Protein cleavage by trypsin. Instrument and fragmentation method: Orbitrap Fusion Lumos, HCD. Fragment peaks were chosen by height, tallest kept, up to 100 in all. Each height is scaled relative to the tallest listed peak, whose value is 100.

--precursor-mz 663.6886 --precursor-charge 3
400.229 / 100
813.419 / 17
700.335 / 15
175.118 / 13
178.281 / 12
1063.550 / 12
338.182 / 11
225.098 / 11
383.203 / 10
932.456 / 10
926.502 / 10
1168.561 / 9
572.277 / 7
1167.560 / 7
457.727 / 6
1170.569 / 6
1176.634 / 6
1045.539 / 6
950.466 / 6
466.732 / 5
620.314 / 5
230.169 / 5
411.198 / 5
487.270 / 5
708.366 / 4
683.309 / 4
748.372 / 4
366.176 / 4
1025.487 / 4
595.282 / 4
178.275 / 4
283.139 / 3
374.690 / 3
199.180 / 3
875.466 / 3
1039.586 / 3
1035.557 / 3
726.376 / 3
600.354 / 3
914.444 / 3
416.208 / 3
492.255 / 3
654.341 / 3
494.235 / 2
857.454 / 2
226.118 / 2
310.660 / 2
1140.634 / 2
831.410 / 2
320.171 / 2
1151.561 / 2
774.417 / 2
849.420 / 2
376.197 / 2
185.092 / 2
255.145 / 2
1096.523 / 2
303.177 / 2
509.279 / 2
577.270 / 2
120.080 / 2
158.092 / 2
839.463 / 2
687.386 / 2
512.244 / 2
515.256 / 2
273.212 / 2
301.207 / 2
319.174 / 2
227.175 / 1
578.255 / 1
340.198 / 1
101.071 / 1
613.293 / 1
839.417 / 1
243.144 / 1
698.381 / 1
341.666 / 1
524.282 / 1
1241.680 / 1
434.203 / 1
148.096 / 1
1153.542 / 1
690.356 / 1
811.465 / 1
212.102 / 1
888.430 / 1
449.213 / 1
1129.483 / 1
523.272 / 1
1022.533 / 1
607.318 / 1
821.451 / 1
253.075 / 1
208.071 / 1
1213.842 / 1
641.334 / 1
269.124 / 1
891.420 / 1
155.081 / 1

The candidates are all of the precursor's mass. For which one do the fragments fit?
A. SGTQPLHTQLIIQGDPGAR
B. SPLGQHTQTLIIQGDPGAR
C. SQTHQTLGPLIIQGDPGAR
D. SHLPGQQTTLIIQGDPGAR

D, sequence SHLPGQQTTLIIQGDPGAR. Matched b and y ions by option: 12 for A, 17 for B, 13 for C and 22 for D.

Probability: 0.99
Marked peaks: 101.071 is Q immonium, 155.081 is internal PG, 158.092 is y1-NH3, 175.118 is y1, 199.180 is internal LI-CO, 225.098 is b2, 226.118 is internal PGA, 227.175 is internal LI, 283.139 is internal PGQ, 303.177 is y3, 310.660 is b6^2+, 320.171 is b3-H2O, 338.182 is b3, 341.666 is y7-H2O^2+, 366.176 is b7-NH3^2+, 374.690 is b7^2+, 383.203 is y4-NH3, 400.229 is y4, 411.198 is internal PGQQ, 416.208 is b8-H2O^2+, 466.732 is b9-H2O^2+, 492.255 is b5, 512.244 is internal PGQQT, 515.256 is y5, 523.272 is b10-H2O^2+, 572.277 is y6, 613.293 is internal PGQQTT, 620.314 is b6, 683.309 is y7-NH3, 700.335 is y7, 748.372 is b7, 813.419 is y8, 831.410 is b8-H2O, 849.420 is b8, 926.502 is y9, 932.456 is b9-H2O, 950.466 is b9, 1035.557 is a10, 1039.586 is y10, 1045.539 is b10-H2O, 1063.550 is b10, 1140.634 is y11, 1176.634 is b11, 1241.680 is y12